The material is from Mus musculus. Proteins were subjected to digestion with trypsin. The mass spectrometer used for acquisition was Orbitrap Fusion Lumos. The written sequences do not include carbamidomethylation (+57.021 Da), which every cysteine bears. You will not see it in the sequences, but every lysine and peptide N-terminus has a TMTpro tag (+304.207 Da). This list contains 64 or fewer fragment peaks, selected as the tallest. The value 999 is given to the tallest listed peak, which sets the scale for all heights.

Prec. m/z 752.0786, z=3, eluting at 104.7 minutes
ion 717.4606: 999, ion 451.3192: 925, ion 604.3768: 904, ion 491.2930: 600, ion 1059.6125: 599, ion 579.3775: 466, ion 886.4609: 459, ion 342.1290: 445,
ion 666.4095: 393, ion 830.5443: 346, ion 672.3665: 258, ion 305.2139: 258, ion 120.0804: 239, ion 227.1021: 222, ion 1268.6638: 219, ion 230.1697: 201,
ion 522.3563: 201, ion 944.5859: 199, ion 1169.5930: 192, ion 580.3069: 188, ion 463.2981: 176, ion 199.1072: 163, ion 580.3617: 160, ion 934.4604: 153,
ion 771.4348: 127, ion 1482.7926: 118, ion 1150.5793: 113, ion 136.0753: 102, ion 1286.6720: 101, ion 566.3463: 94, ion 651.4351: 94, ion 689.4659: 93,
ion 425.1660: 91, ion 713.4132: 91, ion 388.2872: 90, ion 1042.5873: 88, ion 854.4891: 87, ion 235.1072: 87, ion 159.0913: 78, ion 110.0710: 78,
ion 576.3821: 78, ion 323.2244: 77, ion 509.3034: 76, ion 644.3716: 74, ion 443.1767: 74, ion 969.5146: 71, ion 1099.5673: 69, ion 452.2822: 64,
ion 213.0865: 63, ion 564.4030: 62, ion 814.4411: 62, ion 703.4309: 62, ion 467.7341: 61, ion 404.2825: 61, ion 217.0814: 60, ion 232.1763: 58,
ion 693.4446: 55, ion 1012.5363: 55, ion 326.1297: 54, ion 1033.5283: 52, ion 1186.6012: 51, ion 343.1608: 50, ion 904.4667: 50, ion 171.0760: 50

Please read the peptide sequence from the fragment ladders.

The precursor's neutral mass is 2253.214 Da, given m/z 752.0786 and charge 3+.

The y ions, taken from the C-terminus, build up from water plus a proton (19.018):
y1 451.3192: +432.3014 = K(+304.21)
y2 522.3563: +71.0371 = A
y3 579.3775: +57.0212 = G
y4 666.4095: +87.0320 = S
y6 854.4891: +188.0796 = a gap that fits G + M, or S + T (order open)
y7 969.5146: +115.0255 = D
Difference between MH+ and the last y ion: 1284.71 = a stretch of undetermined residues

b series, reading in from the N-terminus, initial value a proton (1.007):
b1 491.2930: +490.2857 = W with the terminal +304.21
b2 604.3768: +113.0838 = L/I
b3 717.4606: +113.0838 = L/I
b4 830.5443: +113.0837 = L/I
b5 944.5859: +114.0416 = N
b6 1059.6125: +115.0266 = D

Across the two ladders, b 1059.6125 to the complement of y 969.5146: 226.10 = a gap that fits E + P (order open)

These steps get as far as WLLLND[226.10 Da]D[188.0796 Da]SGAK, leaving the gaps open. L = Leu or Ile.

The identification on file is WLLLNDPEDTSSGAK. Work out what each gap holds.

226.10 Da is PE, whose residues add up to 226.095.
188.0796 Da is TS, whose residues add up to 188.080.
Peptide mass: 2253.214 Da (calculated).

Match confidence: firm
Fragment assignments:
m/z 717.46: b3+
m/z 451.32: y1+
m/z 604.38: b2+
m/z 491.29: b1+
m/z 1059.61: b6+
m/z 579.38: y3+
m/z 342.13: DPE internal
m/z 666.41: y4+
m/z 830.54: b4+
m/z 305.21: cleaved tag
m/z 227.10: PE internal
m/z 522.36: y2+
m/z 944.59: b5+
m/z 463.30: a1+
m/z 199.11: PE-CO internal
m/z 689.47: a3+
m/z 1042.59: b6-NH3+
m/z 854.49: y6+
m/z 159.09: W immonium
m/z 576.38: a2+
m/z 443.18: PEDT internal
m/z 969.51: y7+
m/z 213.09: DP internal
m/z 217.08: DT internal
m/z 343.16: LND internal
Likely co-fragmented peptide: FGYVDFESAEDLEK/3 at m/z 753.06, with b2+ 509.30, y2+ 580.36, b3+ 672.37, y3+ 693.44, b4+ 771.43, b5+ 886.46, b6+ 1033.53